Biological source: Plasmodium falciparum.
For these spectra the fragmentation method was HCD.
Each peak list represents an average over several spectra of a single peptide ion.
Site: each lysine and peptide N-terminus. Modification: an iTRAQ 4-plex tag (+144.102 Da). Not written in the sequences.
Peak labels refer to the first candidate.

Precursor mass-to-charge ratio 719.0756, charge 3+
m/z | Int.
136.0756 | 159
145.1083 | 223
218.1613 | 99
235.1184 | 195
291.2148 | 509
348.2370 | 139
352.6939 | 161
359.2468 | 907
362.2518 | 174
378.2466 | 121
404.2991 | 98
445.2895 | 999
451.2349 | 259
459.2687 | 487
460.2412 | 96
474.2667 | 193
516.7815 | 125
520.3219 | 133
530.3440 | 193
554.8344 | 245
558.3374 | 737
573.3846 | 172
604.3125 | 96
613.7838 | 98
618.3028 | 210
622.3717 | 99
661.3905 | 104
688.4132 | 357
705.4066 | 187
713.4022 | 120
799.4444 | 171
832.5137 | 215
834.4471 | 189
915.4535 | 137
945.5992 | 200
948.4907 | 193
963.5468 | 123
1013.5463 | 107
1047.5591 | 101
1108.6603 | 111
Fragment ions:
291.2148: y1
348.2370: y2
445.2895: y3
359.2468: y4^2
832.5137: y5
945.5992: y6
1108.6603: y7
554.8344: y7^2
661.3905: y9^2
799.4444: y11^2
459.2687: b3
558.3374: b4
705.4066: b5
834.4471: b6
948.4907: b7
1047.5591: b8
218.1613: a1
530.3440: a4
713.4022: prec-17^3
136.0756: immonium Y
145.1083: intact tag
Match: TVNVFENVYLDKPGK
Confidence: confident
Cleavages seen: 12 of 14 | Protein: P-type sodium-transporting ATPase4 (ATP4, A0A143ZZK9) | Residues: 629-643 | Taxon: Plasmodium falciparum | Order not shown by the fragments: T1-N3